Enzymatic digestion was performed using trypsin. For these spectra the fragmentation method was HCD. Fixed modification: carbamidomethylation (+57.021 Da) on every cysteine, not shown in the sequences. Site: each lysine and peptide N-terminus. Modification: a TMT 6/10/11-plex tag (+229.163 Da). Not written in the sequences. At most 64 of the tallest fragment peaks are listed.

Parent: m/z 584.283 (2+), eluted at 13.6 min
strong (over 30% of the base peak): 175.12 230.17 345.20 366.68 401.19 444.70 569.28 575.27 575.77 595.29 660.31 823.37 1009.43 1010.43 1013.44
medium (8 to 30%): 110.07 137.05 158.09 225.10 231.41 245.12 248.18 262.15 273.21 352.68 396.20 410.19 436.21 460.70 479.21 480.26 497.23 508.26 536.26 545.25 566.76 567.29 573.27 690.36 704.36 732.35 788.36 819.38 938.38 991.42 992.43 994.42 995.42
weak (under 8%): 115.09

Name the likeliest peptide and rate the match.
DYSHSSSR
P(correct): 0.99

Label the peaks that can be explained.
y7 (823.37) | b1 (345.20) | precursor-NH3++ (575.77) | y1 (175.12) | b3 (595.29) | precursor-H2O++ (575.27) | tag ion (230.17) | b4++ (366.68) | b6-H2O++ (444.70) | b5-H2O++ (401.19) | y6 (660.31) | b5++ (410.19) | b2 (508.26) | b4 (732.35) | H immonium (110.07) | b5 (819.38) | y2-NH3 (245.12) | y4 (436.21) | a2 (480.26) | y1-NH3 (158.09) | y5 (573.27) | y2 (262.15) | a3 (567.29) | b7++ (497.23) | int SH (225.10)

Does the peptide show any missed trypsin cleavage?
There are none.

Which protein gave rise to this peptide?
RNA binding motif protein, X-linked-like-1 (Rbmxl1, Q91VM5, Mus musculus), residues 242 to 249; the same sequence is also encoded elsewhere (other genes: 1).